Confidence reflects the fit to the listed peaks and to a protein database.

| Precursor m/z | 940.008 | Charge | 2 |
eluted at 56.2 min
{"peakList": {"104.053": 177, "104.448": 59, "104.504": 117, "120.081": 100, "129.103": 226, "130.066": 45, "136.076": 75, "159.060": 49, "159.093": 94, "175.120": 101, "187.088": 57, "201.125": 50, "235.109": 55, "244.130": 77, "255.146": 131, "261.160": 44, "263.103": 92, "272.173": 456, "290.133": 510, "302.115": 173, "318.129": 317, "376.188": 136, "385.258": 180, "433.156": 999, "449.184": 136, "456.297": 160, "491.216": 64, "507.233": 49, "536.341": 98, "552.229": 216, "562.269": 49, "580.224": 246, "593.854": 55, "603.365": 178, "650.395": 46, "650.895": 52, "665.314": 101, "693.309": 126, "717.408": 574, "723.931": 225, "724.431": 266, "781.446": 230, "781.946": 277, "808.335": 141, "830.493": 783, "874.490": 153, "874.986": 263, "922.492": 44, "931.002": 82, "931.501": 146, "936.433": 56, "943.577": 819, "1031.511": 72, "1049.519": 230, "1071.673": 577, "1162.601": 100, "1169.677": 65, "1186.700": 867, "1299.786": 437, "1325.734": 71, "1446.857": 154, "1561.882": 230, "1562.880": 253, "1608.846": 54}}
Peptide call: MWDFLDKLINFALPR
Estimated confidence: 99%
Modified residues: none
Chemical formula: C90H135N21O21S
Monoisotopic mass: 1877.9862 Da
Protein: Large ribosomal subunit protein uL5 (rplE, Q72CG8)
Location: 96-110
Precursor neutral mass: 1878.001 Da
Residues whose order the peaks leave open: none
Annotation: b3 at 433.156 | y10 at 1186.700 | y8 at 943.577 | y7 at 830.493 | y9 at 1071.673 | y6 at 717.408 | a2 at 290.133 | y2 at 272.173 | y11 at 1299.786 | b2 at 318.129 | y13^2 isotope at 781.946 | y12^2 isotope at 724.431 | y14^2 isotope at 874.986 | y13 isotope at 1562.880 | b4 at 580.224 | b8 at 1049.519 | y13 at 1561.882 | y13^2 at 781.446 | y12^2 at 723.931 | a4 at 552.229 | y3 at 385.258 | y5 at 603.365 | imm M at 104.053 | WD internal at 302.115 | y4 at 456.297 | y12 at 1446.857 | y14^2 at 874.490 | p-17^2 at 931.501 | b6 at 808.335 | DFL internal at 376.188 | WDF internal at 449.184 | y2-17 at 255.146 | b5 at 693.309 | a5 at 665.314 | y1 at 175.120 | imm F at 120.081 | b9 at 1162.601 | y9^2 at 536.341 | imm W at 159.093 | DF internal at 263.103 | p-18^2 at 931.002 | DK internal at 244.130 | b8-18 at 1031.511 | y10-17 at 1169.677 | DFLD internal at 491.216 | b7 at 936.433 | DF-28 internal at 235.109 | y10^2 at 593.854 | y11^2 isotope at 650.895 | WDFL internal at 562.269 | y11^2 at 650.395 | FL internal at 261.160

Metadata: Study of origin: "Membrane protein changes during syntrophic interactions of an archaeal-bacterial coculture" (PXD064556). The study covers Nitratidesulfovibrio vulgaris str. Hildenborough and Methanococcus maripaludis S2. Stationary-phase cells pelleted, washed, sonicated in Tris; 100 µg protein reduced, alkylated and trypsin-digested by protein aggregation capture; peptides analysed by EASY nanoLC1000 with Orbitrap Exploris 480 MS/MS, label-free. Sample details: material: whole cells; medium: CCMA medium, anaerobic, 37 °C; time: stationary phase. Proteins were cut into peptides with trypsin. The fragmentation method was HCD, and the measurements were made on Orbitrap Exploris 480.